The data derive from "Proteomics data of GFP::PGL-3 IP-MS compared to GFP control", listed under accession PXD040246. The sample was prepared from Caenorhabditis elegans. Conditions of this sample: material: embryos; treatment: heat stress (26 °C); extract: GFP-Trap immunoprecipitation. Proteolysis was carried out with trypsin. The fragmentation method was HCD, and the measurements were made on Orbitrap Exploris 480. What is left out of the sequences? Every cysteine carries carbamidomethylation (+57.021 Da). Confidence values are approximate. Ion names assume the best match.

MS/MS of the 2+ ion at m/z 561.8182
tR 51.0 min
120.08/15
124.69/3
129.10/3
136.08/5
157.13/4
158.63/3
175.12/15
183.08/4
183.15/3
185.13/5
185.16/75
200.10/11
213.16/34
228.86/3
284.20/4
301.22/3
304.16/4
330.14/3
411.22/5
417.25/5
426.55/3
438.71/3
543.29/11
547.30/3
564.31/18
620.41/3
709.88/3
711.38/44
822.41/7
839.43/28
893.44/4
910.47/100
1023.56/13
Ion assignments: 175.12 (y1 +R) | 304.16 (y2 +E) | 417.25 (y3 +L) | 564.31 (y4 +F) | 711.38 (y5 +F) | 839.43 (y6 +Q) | 910.47 (y7 +A) | 1023.56 (y8 +L) | 213.16 (b2 +VL) | 284.20 (b3 +A) | 822.41 (y6-NH3) | 411.22 (y6-H2O²⁺) | 893.44 (y7-NH3) | 185.16 (a2) | 200.10 (internal-AQ) | 120.08 (imm. F)
Rank 1: VLAQFFLER (prob. 99%)
Mods: none
Precursor mass error: -1.3 ppm
Bonds covered: 8 of 8
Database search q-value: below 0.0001
Protein match: SOSS complex subunit A homolog (CELE_Y56A3A.31, A0A1C3NSQ4)
Species: Caenorhabditis elegans